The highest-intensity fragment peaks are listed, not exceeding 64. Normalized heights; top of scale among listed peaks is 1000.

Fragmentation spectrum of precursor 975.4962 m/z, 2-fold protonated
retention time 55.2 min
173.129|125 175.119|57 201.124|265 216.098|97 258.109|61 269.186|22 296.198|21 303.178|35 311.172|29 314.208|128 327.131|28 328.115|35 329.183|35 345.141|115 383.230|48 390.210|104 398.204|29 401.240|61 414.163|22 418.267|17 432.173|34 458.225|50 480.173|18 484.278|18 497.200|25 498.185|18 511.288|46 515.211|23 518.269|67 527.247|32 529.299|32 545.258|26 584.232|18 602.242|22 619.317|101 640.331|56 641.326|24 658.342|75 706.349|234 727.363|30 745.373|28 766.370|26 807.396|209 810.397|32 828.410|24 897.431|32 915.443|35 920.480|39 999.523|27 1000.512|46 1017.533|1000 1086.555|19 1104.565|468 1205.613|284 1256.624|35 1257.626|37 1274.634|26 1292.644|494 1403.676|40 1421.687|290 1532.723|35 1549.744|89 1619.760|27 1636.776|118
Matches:
* SLLSQESTSPLTSTQSQR - very strong, 99%
Theoretical neutral mass: 1948.9702 Da
Intensity explained: 92%
Backbone bonds with an ion: 16 of 17
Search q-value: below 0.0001
Precursor neutral mass: 1948.978 Da
Interpreted peaks:
175.119: y1
303.178: y2
390.210: y3
518.269: y4
619.317: y5
706.349: y6
807.396: y7
920.480: y8
1017.533: y9
1104.565: y10
1205.613: y11
1292.644: y12
1421.687: y13
1549.744: y14
1636.776: y15
201.124: b2
314.208: b3
401.240: b4
529.299: b5
658.342: b6
745.373: b7
999.523: y9-H2O
1000.512: y9-NH3
1086.555: y10-H2O
1274.634: y12-H2O
1403.676: y13-H2O
1532.723: y14-NH3
766.370: y14-H2O^2+
1619.760: y15-NH3
296.198: b3-H2O
383.230: b4-H2O
511.288: b5-H2O
640.331: b6-H2O
727.363: b7-H2O
828.410: b8-H2O
915.443: b9-H2O
173.129: a2
216.098: int. SQ
258.109: int. QE
311.172: int. LSQ-H2O
327.131: int. SQE-H2O
329.183: int. LSQ
345.141: int. SQE
432.173: int. SQES
458.225: int. LSQE

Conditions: Organism(s): Cricetulus griseus. Sample conditions: strain: CHO-K1GS (non-antibody producing); material: cell pellet; medium: CD FortiCHO with 4 mM L-glutamine; treatment: cycloheximide before harvest; dose: 100 µg/ml for 5 min; time: 96 h (exponential phase). Proteolytic enzyme: trypsin. Precursors were fragmented using HCD; instrument: Orbitrap Eclipse.